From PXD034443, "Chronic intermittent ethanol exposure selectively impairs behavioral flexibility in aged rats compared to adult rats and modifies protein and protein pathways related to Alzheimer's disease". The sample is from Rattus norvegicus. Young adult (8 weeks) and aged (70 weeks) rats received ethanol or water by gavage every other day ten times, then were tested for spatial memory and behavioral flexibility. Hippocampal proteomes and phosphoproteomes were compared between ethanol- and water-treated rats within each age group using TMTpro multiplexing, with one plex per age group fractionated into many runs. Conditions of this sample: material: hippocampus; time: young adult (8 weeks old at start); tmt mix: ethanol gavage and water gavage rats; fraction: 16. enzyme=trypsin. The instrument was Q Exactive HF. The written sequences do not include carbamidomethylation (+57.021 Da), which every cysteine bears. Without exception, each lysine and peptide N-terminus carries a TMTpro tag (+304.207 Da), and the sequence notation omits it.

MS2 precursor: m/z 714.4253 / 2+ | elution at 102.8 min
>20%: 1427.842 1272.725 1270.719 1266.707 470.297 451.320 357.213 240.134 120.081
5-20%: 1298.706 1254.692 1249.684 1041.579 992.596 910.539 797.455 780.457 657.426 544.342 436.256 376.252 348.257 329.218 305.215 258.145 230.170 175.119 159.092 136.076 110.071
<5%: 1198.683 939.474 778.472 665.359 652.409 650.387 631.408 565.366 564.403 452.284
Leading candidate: MLTFLMLVR, probability 90%
Formula: C60[13C]7H115N13[15N]2O14S2; Monoisotopic mass: 1426.8365 Da; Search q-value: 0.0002; Protein: Cullin-associated NEDD8-dissociated protein 1 (Cand1, P97536); Protein positions: 1121-1129; Protein's organism: Rattus norvegicus; Observed mass: 1426.836 Da; Residues the ladder does not order: L2-T3, L7-V8
Labelled peaks: 175.119: y1, 778.472: y6, 992.596: y8, 436.256: b1, 650.387: b3, 797.455: b4, 910.539: b5, 1041.579: b6, 1427.842: parent, 120.081: imm(F), 305.215: whole tag